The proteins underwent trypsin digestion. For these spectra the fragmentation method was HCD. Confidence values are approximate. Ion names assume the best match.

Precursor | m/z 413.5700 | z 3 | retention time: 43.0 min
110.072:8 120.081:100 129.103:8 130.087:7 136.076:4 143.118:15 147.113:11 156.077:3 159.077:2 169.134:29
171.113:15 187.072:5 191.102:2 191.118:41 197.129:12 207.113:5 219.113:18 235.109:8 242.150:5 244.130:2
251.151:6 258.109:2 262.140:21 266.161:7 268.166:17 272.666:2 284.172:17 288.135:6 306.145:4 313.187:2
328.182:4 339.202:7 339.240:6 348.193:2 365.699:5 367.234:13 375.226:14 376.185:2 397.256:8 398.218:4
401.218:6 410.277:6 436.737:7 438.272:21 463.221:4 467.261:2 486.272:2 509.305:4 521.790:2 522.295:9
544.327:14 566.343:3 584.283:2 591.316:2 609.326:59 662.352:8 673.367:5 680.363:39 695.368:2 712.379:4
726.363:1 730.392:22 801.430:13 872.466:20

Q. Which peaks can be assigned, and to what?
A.
147.113 → y1
284.172 → y2
397.256 → y3
544.327 → y4
272.666 → y4++
673.367 → y5
730.392 → y6
365.699 → y6++
801.430 → y7
401.218 → y7++
872.466 → y8
436.737 → y8++
486.272 → y9++
521.790 → y10++
348.193 → y10+++
197.129 → b2
268.166 → b3
367.234 → b4
438.272 → b5
509.305 → b6
695.368 → b8
129.103 → y1-H2O
130.087 → y1-NH3
266.161 → y2-H2O
328.182 → y5-H2O++
712.379 → y6-H2O
169.134 → a2
339.240 → a4
410.277 → a5
143.118 → int VA-CO
159.077 → int GE-CO
171.113 → int VA
187.072 → int GE
242.150 → int AVA
251.151 → int LH
258.109 → int AGE
313.187 → int AVAA
398.218 → int FLH
110.072 → immonium H
120.081 → immonium F

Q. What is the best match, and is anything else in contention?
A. PVAVAAGEFLHK (prob. 99%)